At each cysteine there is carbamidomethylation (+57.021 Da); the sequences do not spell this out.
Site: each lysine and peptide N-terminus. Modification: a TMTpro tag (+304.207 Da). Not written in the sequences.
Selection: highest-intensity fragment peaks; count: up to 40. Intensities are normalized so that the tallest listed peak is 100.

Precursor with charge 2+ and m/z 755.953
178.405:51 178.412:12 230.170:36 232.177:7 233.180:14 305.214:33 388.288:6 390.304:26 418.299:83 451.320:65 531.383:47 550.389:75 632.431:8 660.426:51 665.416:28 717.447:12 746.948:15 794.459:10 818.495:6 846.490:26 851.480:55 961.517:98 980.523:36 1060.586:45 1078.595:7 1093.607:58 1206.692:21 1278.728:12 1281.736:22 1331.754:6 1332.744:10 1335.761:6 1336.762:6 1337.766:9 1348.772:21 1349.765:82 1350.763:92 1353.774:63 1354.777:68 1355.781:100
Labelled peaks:
m/z 451.320: y1 +K
m/z 550.389: y2 +V
m/z 665.416: y3 +D
m/z 794.459: y4 +E
m/z 851.480: y5 +G
m/z 980.523: y6 +E
m/z 1093.607: y7 +L
m/z 418.299: b1 +L
m/z 531.383: b2 +L
m/z 660.426: b3 +E
m/z 717.447: b4 +G
m/z 846.490: b5 +E
m/z 961.517: b6 +D
m/z 1060.586: b7 +V
m/z 390.304: a1
m/z 632.431: a3
m/z 818.495: a5
m/z 746.948: precursor-H2O(2+)
m/z 305.214: tag ion
Candidate: LLEGEDVK [firm]
Mods: only the fixed ones | Backbone bonds with an ion: 7 of 7 | Source protein: Keratin, type I cytoskeletal 20 (KRT20, P35900) | Position in protein: 373-380 | Taxon: Homo sapiens | Order not shown by the fragments: none

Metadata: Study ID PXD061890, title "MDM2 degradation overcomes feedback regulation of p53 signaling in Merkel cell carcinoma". The sample comes from Homo sapiens. Cleaved with trypsin. Instrument: Orbitrap Fusion Lumos (fragmentation by HCD).